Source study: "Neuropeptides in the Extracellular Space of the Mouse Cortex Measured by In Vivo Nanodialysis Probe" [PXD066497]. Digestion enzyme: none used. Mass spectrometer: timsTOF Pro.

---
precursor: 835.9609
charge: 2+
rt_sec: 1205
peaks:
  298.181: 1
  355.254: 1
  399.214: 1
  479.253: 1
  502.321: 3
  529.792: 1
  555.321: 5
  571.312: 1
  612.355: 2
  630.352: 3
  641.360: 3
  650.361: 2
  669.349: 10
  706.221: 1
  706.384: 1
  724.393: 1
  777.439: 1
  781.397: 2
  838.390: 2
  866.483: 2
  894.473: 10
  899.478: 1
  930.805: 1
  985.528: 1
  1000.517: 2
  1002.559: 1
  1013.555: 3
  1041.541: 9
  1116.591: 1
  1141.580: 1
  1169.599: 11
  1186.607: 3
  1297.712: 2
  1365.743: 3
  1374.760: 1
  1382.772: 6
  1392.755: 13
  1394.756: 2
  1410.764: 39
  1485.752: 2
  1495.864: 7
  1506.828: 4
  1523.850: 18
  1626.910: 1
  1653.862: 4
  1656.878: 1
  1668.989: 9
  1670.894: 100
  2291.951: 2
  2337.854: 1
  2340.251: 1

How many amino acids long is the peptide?
The peptide has 14 residues.

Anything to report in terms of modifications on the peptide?
Modified: yes (acetylation on the N-terminus).

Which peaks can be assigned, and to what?
y(4) = 502.321 | y(6) +FQ = 777.439 | y(8) +PQ = 1002.559 | y(9) +N = 1116.591 | b(3) +(+42.01)-AAL = 298.181 | b(4) +T = 399.214 | b(5) +R = 555.321 | b(8) +NPQ = 894.473 | b(9) +F = 1041.541 | b(10) +Q = 1169.599 | b(11) +K = 1297.712 | b(12) +L = 1410.764 | b(13) +L = 1523.850 | y(8)-NH3 = 985.528 | b(12)-H2O = 1392.755 | b(13)-NH3 = 1506.828 | a(8) = 866.483 | a(12) = 1382.772 | a(13) = 1495.864

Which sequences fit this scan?
(+42.01)-AALTRNPQFQKLLE, confident

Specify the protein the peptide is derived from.
Glucose-6-phosphate isomerase (Gpi, P06745), residues 2 to 15; the same sequence is also encoded elsewhere (other genes: 1).

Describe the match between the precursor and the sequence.
The theoretical m/z is 835.9649, which gives an error of -4.7 ppm.

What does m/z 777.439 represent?
The peak at m/z 777.439 is the ion y(6), which here means the last 6 residues (FQKLLE), charge 1+.